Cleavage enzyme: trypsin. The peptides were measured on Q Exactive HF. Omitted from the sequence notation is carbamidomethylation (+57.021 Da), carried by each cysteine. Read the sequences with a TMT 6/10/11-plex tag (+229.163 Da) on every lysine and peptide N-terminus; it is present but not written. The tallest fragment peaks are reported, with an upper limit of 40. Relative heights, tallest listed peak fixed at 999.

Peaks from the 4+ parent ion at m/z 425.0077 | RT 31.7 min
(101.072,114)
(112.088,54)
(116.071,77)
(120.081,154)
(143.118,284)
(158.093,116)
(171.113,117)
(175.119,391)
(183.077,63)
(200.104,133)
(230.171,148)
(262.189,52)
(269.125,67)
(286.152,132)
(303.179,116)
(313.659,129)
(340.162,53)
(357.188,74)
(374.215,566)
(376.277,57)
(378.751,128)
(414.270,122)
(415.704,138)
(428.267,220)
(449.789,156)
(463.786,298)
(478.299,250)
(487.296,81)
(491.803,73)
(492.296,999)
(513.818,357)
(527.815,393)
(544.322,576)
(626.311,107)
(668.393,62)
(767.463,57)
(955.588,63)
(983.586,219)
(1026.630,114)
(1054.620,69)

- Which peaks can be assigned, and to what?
  y1 +R	175.119
y2 +Q	303.179
y3 +A	374.215
y4 +L	487.296
y5 +G	544.322
b6 2+	428.267
b7 2+ +A	463.786
b8 +G	983.586
b8 2+	492.296
b9 +A	1054.620
b9 2+	527.815
y1-NH3	158.093
y2-NH3	286.152
y3-NH3	357.188
b4-NH3	668.393
b5-NH3	767.463
a8	955.588
a9	1026.630
internal VA-CO	143.118
internal VA	171.113
internal AQ	200.104
immonium Q	101.072
immonium R-NH3	112.088
intact tag	230.171

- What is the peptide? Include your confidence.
    TRPTVAAGAVGLAQR - high, 99%

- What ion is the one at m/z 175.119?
  m/z 175.119 is assigned as y1, that is, the last residue (R), charge 1+.